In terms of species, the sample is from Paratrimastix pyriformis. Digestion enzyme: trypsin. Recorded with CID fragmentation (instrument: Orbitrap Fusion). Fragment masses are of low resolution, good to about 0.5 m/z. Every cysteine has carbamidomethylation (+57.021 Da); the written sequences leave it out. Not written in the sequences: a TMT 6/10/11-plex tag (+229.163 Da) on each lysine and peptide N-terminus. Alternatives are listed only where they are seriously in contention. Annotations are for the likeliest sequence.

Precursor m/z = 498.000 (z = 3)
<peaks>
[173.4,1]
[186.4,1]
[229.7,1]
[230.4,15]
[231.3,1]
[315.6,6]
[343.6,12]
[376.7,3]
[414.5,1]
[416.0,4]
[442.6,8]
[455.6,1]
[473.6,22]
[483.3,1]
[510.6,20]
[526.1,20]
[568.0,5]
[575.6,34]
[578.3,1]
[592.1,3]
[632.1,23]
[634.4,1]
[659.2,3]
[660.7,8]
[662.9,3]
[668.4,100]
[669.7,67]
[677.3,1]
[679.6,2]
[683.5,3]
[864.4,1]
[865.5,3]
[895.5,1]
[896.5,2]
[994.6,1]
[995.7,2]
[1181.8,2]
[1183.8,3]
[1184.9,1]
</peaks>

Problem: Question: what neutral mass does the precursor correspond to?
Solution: Multiplying (m/z − 1.00728) by 3 gives a neutral mass of 1490.978 Da.

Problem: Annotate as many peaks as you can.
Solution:
y1	376.7
y2	473.6
y3^2	416.0
y5^2	526.1
y6^2	575.6
b1	343.6
b2	442.6
b4	662.9
b5^2	510.6
a1	315.6

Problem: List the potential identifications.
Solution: LVGYKPK
ID confidence: secure
Alternatives: none

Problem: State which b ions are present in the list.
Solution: b1, b2, b4 and b5.

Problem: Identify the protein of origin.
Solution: 60S ribosomal protein L5 (PAPYR_5505, A0ABQ8UHN3), residues 340 to 346.